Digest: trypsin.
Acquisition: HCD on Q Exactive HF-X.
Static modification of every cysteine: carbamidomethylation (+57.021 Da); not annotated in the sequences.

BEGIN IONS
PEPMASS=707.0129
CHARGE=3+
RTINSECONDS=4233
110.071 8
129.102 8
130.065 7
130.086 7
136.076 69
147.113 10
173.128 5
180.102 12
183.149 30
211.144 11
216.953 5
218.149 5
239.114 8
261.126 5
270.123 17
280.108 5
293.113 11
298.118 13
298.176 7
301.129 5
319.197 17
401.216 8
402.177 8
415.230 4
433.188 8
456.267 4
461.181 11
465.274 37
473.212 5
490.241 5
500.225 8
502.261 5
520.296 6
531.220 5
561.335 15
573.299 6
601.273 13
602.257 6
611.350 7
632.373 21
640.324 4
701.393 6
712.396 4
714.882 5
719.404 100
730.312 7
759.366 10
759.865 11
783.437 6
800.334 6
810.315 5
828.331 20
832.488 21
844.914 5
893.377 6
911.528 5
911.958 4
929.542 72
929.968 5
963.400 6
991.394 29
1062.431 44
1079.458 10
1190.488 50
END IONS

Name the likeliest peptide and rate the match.
1. [Gln->pyro-Glu]-QWYETHYAQPLSAK[GG]TAK (confidence 99%)

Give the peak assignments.
110.071 is imm(H), 129.102 is y1-18, 130.086 is y1-17, 136.076 is imm(Y), 147.113 is y1, 183.149 is internal PL-28, 211.144 is internal PL, 218.149 is y2, 239.114 is internal TH, 270.123 is a2, 280.108 is b2-18, 293.113 is internal YE, 298.118 is b2, 298.176 is internal PLS, 301.129 is internal HY, 319.197 is y3, 401.216 is internal SAK[GG], 402.177 is internal THY, 415.230 is internal AK[GG]T, 433.188 is a3, 456.267 is y8-18(2+), 461.181 is b3, 465.274 is y8(2+), 473.212 is internal THYA, 500.225 is internal HYAQ, 502.261 is internal SAK[GG]T, 520.296 is y9-18(2+), 531.220 is internal YETH, 561.335 is y4, 611.350 is internal PLSAK[GG], 632.373 is y5, 701.393 is y6-18, 712.396 is internal PLSAK[GG]T, 714.882 is y12(2+), 719.404 is y6, 800.334 is a6, 810.315 is b6-18, 828.331 is b6, 832.488 is y7, 911.528 is y8-18, 929.542 is y8, 963.400 is a7, 991.394 is b7, 1062.431 is b8, 1190.488 is b9

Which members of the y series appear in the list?
y1, y2, y3, y4, y5, y6, y7, y8 and y12.

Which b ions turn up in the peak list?
b2, b3, b6, b7, b8 and b9.

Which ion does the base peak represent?
The signal at m/z 719.404 is annotated y6: the last 6 residues (SAKTAK), charge 1+.

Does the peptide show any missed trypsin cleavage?
None.